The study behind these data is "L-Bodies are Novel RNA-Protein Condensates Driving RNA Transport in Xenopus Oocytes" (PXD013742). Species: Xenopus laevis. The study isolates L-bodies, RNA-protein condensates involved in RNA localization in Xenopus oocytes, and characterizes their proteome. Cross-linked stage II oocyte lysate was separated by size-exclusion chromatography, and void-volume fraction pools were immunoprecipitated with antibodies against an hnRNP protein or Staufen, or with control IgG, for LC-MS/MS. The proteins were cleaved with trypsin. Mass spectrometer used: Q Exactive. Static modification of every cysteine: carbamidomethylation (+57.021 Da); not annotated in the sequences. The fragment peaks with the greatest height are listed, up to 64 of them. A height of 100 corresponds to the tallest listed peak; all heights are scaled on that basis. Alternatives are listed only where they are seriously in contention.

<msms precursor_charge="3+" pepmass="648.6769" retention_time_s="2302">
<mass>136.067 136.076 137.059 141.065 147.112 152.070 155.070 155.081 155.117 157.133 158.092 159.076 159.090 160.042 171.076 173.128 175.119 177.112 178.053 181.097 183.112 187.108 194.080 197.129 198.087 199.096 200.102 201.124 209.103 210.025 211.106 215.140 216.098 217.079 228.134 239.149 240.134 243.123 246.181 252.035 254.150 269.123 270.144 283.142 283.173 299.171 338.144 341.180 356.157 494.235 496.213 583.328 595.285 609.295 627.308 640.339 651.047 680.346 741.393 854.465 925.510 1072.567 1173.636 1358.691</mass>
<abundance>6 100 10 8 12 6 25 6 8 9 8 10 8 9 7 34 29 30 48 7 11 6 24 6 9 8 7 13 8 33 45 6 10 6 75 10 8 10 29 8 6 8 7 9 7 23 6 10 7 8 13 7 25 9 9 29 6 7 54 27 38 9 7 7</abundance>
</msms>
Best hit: VQASLSANTFAITGHAEVK (confidence 99%)
Chemical formula: C85H138N24O28 | Calculated mass: 1943.0112 Da | Matched intensity: 35% | Bond coverage: 12 of 18 | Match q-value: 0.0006 | Source protein: Transcription factor BTF3 homolog 4 (btf3l4, Q4KLF5) | Location: 74-92 | Species: Xenopus laevis
Peak annotations: 228.134 (b2), 741.393 (y7), 211.106 (b2-17), 925.510 (y9), 246.181 (y2), 640.339 (y6), 854.465 (y8), 299.171 (b3), 147.112 (y1), 1072.567 (y10), 1173.636 (y11), 1358.691 (y13), 583.328 (y5), 338.144 (internal HAE)